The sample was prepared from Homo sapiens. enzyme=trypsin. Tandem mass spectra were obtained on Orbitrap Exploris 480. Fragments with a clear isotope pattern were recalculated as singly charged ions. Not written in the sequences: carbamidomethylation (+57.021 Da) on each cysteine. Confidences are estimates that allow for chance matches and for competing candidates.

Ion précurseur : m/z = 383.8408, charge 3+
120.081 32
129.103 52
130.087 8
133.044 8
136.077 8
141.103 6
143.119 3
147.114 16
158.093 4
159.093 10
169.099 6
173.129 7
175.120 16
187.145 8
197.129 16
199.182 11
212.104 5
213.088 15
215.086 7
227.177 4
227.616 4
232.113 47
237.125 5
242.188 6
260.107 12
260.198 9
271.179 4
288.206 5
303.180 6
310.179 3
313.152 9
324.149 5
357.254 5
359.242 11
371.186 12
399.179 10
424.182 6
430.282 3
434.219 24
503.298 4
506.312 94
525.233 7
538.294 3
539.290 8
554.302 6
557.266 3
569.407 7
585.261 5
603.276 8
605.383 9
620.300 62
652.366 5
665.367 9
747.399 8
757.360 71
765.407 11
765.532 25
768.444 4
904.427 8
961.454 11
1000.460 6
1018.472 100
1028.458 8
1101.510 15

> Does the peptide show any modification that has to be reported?
Modifications to report: none.

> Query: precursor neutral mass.
Mass (neutral) 1148.501 Da, computed as (m/z − 1.00728) × 3.

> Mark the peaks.
* 1018.472 = y8
* 757.360 = y5
* 620.300 = y4
* 120.081 = imm(F)
* 434.219 = y3
* 175.120 = y1
* 961.454 = y7
* 399.179 = internal GGFH
* 159.093 = imm(W)
* 904.427 = y6
* 603.276 = y4-NH3
* 303.180 = y2
* 158.093 = y1-NH3

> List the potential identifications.
MGGFHWMQR
Match probability: 99%
Close rivals: -

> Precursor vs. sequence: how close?
The theoretical value, m/z 383.8409, yields a relative error of -0.2 ppm.

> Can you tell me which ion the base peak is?
That's y8 at m/z 1018.472, in other words the last 8 residues (GGFHWMQR), charge 1+.

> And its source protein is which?
Transcription elongation factor A protein-like 3 (TCEAL3, Q969E4), residues 159 to 167; number of other genes with the same peptide: 2.